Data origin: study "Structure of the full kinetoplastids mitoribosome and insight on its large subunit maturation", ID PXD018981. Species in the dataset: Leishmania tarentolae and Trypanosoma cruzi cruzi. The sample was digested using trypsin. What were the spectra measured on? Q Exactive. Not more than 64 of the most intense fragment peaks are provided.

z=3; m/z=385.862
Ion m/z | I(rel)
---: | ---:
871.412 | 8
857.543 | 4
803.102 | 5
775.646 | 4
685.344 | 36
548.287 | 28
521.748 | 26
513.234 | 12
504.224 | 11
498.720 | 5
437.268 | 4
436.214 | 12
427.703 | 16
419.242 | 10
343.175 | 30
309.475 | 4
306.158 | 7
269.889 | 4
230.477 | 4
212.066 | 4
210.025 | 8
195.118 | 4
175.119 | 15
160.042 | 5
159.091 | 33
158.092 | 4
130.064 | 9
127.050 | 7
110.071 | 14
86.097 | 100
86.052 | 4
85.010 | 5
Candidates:
* IGNWHELMR 99%
Molecular formula: C51H78N16O13S
Monoisotopic mass: 1154.5655 Da
Explained intensity: 78%
Measured neutral mass: 1154.564 Da
Peak identities: 86.097 -> Imm-L/I, 685.344 -> y5, 159.091 -> Imm-W, 343.175 -> y5++, 548.287 -> y4, 521.748 -> y8++, 427.703 -> y6-NH3++, 175.119 -> y1, 110.071 -> Imm-H, 436.214 -> y6++, 513.234 -> y8-NH3++, 419.242 -> y3, 306.158 -> y2, 158.092 -> y1-NH3